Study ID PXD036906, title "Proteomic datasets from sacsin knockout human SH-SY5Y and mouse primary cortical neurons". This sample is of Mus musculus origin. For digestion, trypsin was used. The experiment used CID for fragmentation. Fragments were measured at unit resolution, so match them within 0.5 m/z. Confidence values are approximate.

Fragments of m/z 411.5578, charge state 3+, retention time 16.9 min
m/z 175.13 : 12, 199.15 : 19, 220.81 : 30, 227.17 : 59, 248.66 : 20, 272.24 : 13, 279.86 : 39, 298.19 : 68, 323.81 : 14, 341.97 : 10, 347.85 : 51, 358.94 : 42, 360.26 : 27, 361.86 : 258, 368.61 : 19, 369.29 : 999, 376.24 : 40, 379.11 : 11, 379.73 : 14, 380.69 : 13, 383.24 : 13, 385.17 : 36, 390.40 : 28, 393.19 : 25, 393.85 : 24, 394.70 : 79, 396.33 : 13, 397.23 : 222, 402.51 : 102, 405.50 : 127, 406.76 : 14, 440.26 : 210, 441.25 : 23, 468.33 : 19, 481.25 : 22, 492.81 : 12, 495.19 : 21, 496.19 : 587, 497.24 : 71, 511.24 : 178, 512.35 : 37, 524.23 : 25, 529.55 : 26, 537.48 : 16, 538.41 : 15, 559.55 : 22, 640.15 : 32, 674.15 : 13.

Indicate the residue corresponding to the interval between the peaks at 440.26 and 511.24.
Delta = 70.98; match: alanine (A) (residue mass 71.04).

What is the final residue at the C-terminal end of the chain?
Arginine, i.e. R.

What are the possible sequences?
(+229.16)-EHPEAPAPR [99%]

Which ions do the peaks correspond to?
- y4, 440.26
- y4²⁺, 220.81
- y5, 511.24
- y6, 640.15
- y7²⁺, 369.29
- b2, 496.19
- b4²⁺, 361.86
- b5²⁺, 397.23
- b7²⁺, 481.25
- precursor-H2O³⁺, 405.50
- y4 iso1, 441.25
- b2 iso1, 497.24
- y5 iso1, 512.35

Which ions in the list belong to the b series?
b2, b4, b5 and b7.

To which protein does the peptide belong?
Transmembrane protein 237 (Tmem237, Q3V0J1), residues 97 to 105.